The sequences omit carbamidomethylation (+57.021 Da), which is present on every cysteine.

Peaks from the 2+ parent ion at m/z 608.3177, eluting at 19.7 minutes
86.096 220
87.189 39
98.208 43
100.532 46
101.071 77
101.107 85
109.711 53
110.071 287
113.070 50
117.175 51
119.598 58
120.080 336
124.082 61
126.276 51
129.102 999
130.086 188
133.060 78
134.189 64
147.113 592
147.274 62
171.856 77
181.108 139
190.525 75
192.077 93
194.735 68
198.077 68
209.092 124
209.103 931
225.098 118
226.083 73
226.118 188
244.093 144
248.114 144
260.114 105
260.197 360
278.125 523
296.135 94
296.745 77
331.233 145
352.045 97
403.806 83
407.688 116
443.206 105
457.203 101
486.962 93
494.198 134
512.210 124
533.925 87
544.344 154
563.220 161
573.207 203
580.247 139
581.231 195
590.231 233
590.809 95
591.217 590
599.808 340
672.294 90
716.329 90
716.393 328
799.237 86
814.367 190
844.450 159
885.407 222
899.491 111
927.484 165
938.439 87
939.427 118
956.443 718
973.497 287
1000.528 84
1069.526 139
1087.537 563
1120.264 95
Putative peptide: KNEQGDAAAAIK
Conf.: very strong
Alternatives: none
Mods: none; Molecular formula: C50H86N16O19; Calculated monoisotopic mass: 1214.6255 Da; Explained intensity: 48%; Backbone bonds with an ion: 9 of 11; Residues whose order the peaks leave open: G5-D6
Fragment assignments: [(86.096, "imm. L/I"), (101.071, "imm. Q"), (101.107, "a1"), (129.102, "y1-H2O"), (130.086, "y1-NH3"), (147.113, "y1"), (226.118, "b2-NH3"), (244.093, "int(GDA)"), (260.197, "y2"), (331.233, "y3"), (407.688, "b8²⁺"), (443.206, "b9²⁺"), (544.344, "y6"), (599.808, "p-NH3²⁺"), (672.294, "b6"), (716.393, "y8"), (814.367, "b8"), (844.450, "y9"), (885.407, "b9"), (938.439, "b10-H2O"), (956.443, "b10"), (973.497, "y10"), (1069.526, "b11"), (1087.537, "y11")]

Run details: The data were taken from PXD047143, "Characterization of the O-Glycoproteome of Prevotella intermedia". Biological source: Prevotella intermedia ATCC 25611 = DSM 20706. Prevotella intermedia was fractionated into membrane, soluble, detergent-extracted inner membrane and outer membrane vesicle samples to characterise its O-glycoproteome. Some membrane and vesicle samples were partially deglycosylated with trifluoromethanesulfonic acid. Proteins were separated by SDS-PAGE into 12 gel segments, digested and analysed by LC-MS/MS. The sample: strain: ATCC 25611. Proteins were subjected to digestion with trypsin. Note that the instrument was Orbitrap Fusion Lumos.